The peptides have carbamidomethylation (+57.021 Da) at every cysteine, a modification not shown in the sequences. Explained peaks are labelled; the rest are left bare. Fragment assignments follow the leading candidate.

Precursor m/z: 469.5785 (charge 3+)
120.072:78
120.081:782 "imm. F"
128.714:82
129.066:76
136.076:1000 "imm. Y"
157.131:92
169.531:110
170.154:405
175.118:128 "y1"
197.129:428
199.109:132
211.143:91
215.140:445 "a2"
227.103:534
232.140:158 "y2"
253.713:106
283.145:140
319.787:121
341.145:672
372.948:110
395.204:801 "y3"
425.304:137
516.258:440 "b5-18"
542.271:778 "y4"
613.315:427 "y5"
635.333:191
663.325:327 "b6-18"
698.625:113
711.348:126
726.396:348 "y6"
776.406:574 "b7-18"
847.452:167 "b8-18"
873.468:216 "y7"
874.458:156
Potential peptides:
1) EIGPHFLAFYGR - very strong
Mods: none; Molecular formula: C68H95N17O16; Calculated mass: 1405.7143 Da; Error: -0.4 ppm; Intensity explained: 63%; Bonds covered: 7 of 11; Order not shown by the fragments: E1-H5

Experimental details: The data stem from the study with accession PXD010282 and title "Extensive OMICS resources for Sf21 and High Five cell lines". Species in the dataset: Spodoptera frugiperda and Trichoplusia ni. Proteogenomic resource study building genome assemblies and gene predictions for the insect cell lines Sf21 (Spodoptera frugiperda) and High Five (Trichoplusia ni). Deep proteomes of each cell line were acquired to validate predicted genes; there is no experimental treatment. Conditions of this sample: strain: High Five; material: cells; extract: tryptic peptides, high pH reversed-phase prefractionated; method: MaxQuant Andromeda peak list, HCD FTMS. Protease for the digest: trypsin. Where isotope peaks gave a fragment's charge, it was converted to its singly charged m/z.